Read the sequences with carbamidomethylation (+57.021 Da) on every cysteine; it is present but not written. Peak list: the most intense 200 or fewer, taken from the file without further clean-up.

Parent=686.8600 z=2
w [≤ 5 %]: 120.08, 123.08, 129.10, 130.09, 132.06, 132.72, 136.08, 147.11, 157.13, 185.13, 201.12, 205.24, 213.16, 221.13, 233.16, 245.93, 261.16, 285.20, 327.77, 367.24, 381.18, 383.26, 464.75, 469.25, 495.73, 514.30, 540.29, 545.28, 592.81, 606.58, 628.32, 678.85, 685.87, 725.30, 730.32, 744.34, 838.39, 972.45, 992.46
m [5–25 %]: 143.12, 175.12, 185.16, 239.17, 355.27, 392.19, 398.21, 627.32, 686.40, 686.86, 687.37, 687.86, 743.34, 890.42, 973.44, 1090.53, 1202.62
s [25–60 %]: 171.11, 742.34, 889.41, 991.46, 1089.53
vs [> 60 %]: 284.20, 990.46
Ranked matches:
1) VALVTFN[Deamidated]SAAHNK | highly likely, 90%
Mods: deamidation on N7
Molecular formula: C61H97N17O19
Calculated mass: 1371.7147 Da
Precursor error: -6.7 ppm
Matched intensity: 83%
Backbone bonds with an ion: 11 of 12
Source protein: Cullin-associated NEDD8-dissociated protein 1 (CAND1, Q86VP6)
Location: 1025-1037
Protein's organism: Homo sapiens
Residues the ladder does not order: V1-A2
Marked peaks: 147.11 = y1 +K | 261.16 = y2 +N | 398.21 = y3 +H | 469.25 = y4 +A | 540.29 = y5 +A | 627.32 = y6 +S | 742.34 = y7 +N[Deamidated] | 889.41 = y8 +F | 990.46 = y9 +T | 495.73 = y9²⁺ | 1089.53 = y10 +V | 545.28 = y10²⁺ | 1202.62 = y11 +L | 171.11 = b2 +VA | 284.20 = b3 +L | 383.26 = b4 +V | 129.10 = y1-H2O | 130.09 = y1-NH3 | 972.45 = y9-H2O | 973.44 = y9-NH3 | 592.81 = y11-H2O²⁺ | 143.12 = a2 | 355.27 = a4 | 686.86 = precursor²⁺ | 157.13 = AL-CO internal | 185.13 = AL internal | 185.16 = LV-CO internal | 201.12 = VT internal | 213.16 = LV internal | 120.08 = Imm-F | 285.20 = b3 M+1 | 628.32 = y6 M+1 | 743.34 = y7 M+1 | 890.42 = y8 M+1 | 991.46 = y9 M+1 | 992.46 = y9 M+2 | 1090.53 = y10 M+1

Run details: Taxon: Homo sapiens. Recorded for this sample: run type: fraction series; strain: HEK293; material: cells; fraction: 16. The proteins underwent trypsin digestion. For these spectra the fragmentation method was HCD.